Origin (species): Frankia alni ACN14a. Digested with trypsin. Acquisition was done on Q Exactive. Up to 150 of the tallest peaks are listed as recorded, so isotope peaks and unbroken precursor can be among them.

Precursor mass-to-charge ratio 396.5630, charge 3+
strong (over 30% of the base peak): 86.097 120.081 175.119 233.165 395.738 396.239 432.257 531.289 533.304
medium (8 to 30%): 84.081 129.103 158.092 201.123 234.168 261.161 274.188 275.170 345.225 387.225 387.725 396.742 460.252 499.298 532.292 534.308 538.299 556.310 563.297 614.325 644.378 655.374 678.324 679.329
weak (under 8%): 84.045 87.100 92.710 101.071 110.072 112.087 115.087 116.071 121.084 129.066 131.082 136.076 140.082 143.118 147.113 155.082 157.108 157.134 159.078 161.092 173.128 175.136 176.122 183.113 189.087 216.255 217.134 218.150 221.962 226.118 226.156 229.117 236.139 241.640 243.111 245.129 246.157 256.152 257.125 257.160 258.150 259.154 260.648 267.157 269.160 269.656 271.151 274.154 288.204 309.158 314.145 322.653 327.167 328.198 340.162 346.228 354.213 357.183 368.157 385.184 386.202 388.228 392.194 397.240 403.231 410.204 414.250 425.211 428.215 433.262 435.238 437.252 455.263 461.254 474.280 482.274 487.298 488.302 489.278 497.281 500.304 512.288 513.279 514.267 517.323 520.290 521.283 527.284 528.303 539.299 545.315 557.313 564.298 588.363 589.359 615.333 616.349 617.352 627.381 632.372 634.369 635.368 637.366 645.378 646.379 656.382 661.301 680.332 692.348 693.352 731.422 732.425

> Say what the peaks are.
y1 +R at 175.119, y2 +V at 274.188, y3 +A at 345.225, y4 +S at 432.257, y5 +T at 533.304, y5++ at 267.157, y6 +V at 632.372, b2 +KP at 226.156, b4 +GA at 354.213, b5 +T at 455.263, b6 +T at 556.310, b7 +V at 655.374, y1-H2O at 157.108, y1-NH3 at 158.092, y2-NH3 at 257.160, y4-H2O at 414.250, y5-H2O++ at 258.150, y11-H2O++ at 521.283, b5-H2O at 437.252, b6-H2O at 538.299, b6-H2O++ at 269.656, b7-H2O at 637.366, a7 at 627.381, int PGA at 226.118, int PGAT at 327.167, int PGATT at 428.215, int PGATTV at 527.284, immonium K-NH3 at 84.081, immonium R-NH3 at 112.087, y1 isotope at 176.122, y3 isotope at 346.228, y4 isotope at 433.262, y5 isotope at 534.308, b6-H2O isotope at 539.299, b6 isotope at 557.313, b7 isotope at 656.382

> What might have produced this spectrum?
KPGATTVTSAVR (99%)
Likely co-fragmented peptide: FIAGQGAK/2 at m/z 396.22, with y1 at 147.113, y2 at 218.150, b2 at 261.161, y3 at 275.170, y4 at 403.231, y5 at 460.252, y6 at 531.289